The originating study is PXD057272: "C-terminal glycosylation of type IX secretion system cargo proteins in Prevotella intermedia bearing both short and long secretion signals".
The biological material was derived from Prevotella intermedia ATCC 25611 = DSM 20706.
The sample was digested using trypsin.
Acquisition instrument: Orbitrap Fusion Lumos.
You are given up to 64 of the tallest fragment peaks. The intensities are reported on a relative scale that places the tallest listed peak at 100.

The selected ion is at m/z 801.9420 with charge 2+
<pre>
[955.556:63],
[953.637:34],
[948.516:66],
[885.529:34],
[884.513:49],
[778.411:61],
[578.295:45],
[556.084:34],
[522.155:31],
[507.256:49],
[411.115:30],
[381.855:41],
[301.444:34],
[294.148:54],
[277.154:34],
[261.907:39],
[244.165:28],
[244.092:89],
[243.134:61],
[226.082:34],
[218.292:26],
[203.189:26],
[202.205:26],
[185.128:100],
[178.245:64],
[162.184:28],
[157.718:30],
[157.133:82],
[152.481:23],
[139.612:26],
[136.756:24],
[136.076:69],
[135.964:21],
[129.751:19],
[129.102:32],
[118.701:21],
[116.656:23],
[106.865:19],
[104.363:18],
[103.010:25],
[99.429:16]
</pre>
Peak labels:
- y1-H2O, 129.102
- y2, 294.148
- y4, 507.256
- y5, 578.295
- y7, 778.411
- y9-CH4SO, 884.513
- y9, 948.516
- y10-CH4SO, 955.556
Proposed sequence: VILEEAGISLANVM(ox)K
Posterior probability: 0.90
PTMs: oxidation on M14; Chemical formula: C70H123N17O23S; Calculated monoisotopic mass: 1601.8698 Da; Precursor mass error: -0.2 ppm; Intensity explained: 26%; Cleavages seen: 5 of 14; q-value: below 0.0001; Protein match: Reactive intermediate/imine deaminase (CTM62_10895, A0A2D3L9N6); Location: 59-73; Stretches of unproven order: V1-A6, G7-I8, S9-L10, N12-V13, M14-K15